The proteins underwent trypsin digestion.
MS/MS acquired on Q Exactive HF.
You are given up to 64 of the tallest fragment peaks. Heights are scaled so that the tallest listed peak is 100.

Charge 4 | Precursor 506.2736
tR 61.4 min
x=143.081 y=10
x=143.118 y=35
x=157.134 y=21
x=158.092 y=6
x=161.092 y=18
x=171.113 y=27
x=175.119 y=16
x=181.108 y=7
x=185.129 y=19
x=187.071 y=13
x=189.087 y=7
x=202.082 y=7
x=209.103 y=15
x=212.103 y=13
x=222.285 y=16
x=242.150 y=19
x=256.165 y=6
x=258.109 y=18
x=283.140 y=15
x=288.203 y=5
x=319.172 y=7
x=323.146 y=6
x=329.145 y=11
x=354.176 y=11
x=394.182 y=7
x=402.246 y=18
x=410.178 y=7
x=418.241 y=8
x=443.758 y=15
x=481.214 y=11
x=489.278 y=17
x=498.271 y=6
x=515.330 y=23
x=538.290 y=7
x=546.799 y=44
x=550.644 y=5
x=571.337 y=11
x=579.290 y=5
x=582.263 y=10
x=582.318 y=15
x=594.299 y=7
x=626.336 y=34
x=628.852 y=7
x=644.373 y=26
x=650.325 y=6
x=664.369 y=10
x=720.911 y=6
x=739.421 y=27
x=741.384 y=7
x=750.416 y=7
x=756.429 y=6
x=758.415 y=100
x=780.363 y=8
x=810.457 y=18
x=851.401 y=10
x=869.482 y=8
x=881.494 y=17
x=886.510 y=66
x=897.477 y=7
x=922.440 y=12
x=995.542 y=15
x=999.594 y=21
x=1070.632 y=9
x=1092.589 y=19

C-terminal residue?
R, that is, arginine.

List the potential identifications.
TSNAHAIADAAIKNEINLR - 99%

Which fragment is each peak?
y6 = 758.415 | y7 = 886.510 | y5 = 644.373 | y4 = 515.330 | y8 = 999.594 | int ADA = 258.109 | a2 = 161.092 | y3 = 402.246 | y1 = 175.119 | y7(2+) = 443.758 | y10(2+) = 571.337 | int ADAA = 329.145 | y12(2+) = 664.369 | b6 = 582.263 | y9 = 1070.632 | y7-NH3 = 869.482 | y6-NH3 = 741.384 | b2 = 189.087 | int SNAH = 410.178 | int NAHA = 394.182 | y11(2+) = 628.852 | int AIA = 256.165 | y14(2+) = 756.429 | y1-NH3 = 158.092 | y13(2+) = 720.911 | int NAH = 323.146 | y2 = 288.203

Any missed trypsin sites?
1 missed, following K13.

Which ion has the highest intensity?
The peak at m/z 758.415 belongs to y6, i.e. the last 6 residues (NEINLR), charge 1+.

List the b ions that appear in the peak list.
b2 and b6.